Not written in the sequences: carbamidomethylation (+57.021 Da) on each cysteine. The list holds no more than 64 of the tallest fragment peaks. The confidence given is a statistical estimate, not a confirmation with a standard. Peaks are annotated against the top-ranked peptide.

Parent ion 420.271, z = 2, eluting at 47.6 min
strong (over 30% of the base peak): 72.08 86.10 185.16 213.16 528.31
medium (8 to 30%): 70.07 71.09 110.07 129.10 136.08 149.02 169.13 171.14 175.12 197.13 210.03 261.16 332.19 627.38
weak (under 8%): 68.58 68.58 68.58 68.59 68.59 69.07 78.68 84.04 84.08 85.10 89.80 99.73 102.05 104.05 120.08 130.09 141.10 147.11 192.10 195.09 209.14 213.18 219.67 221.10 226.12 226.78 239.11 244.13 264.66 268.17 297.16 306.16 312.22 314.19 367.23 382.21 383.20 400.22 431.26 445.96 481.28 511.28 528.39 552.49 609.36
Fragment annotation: 70.07: imm. P, 72.08: imm. V, 84.08: imm. K-NH3, 86.10: imm. L/I, 129.10: y1-H2O, 130.09: y1-NH3, 147.11: y1, 169.13: internal VP-CO, 185.16: a2, 197.13: internal VP, 213.16: b2, 244.13: y2-NH3, 261.16: y2, 264.66: y5^2+, 268.17: internal PVA, 314.19: y6^2+, 332.19: y3, 367.23: internal VPVA, 382.21: internal PVAN, 431.26: y4, 511.28: y5-NH3, 528.31: y5, 627.38: y6
Best candidate: VIVPVANK 0.99
Modifications: none; Molecular formula: C39H70N10O10; Share of listed intensity explained: 73%; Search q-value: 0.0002; Source protein: Enoyl reductase (ER) domain-containing protein (LtaPh_2912000, A0A640KKY4); Observed mass: 838.527 Da; Order not fixed by the main ion series: V1-I2

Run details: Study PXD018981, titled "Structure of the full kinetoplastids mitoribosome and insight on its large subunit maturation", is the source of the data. Species in the dataset: Leishmania tarentolae and Trypanosoma cruzi cruzi. Peptides were generated by digestion with trypsin. The spectra were recorded on Q Exactive.